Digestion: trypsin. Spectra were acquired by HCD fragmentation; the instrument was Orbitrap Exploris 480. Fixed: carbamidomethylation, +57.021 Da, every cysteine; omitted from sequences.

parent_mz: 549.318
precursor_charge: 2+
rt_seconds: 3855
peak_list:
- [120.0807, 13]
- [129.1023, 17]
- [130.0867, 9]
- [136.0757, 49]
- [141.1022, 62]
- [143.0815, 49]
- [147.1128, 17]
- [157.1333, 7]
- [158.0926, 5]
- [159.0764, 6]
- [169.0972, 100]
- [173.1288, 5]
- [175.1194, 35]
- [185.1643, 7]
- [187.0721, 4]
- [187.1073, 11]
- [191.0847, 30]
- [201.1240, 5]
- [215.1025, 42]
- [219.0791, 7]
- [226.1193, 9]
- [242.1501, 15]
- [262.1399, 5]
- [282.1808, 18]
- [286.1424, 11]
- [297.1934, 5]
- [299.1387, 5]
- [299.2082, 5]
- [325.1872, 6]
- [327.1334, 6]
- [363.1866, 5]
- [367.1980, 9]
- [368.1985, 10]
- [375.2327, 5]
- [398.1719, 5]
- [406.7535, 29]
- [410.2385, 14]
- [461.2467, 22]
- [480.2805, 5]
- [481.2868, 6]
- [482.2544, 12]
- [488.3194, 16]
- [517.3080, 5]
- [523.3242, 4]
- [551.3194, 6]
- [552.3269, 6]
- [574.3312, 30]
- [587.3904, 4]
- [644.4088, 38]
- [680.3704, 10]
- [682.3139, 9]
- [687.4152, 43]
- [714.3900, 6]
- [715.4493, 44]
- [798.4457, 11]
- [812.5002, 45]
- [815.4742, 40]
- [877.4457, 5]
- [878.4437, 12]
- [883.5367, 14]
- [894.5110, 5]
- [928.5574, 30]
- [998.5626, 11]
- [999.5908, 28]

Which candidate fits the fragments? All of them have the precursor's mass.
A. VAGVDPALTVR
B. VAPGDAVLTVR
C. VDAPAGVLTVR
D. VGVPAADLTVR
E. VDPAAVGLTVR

Best fit: C

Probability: 99%
Ions assigned: 175.1194: y1 +R; 375.2327: y3 +TV; 488.3194: y4 +L; 587.3904: y5 +V; 644.4088: y6 +G; 715.4493: y7 +A; 812.5002: y8 +P; 406.7535: y8++; 883.5367: y9 +A; 998.5626: y10 +D; 215.1025: b2 +VD; 286.1424: b3 +A; 158.0926: y1-NH3; 187.1073: a2; 226.1193: PAG internal; 325.1872: PAGV internal
Likely also present: PALQLISAQR, 2+, precursor 548.83. Ions: 169.0972: b2; 282.1808: b3; 410.2385: b4; 461.2467: y4; 523.3242: b5; 574.3312: y5; 687.4152: y6; 815.4742: y7; 928.5574: y8; 999.5908: y9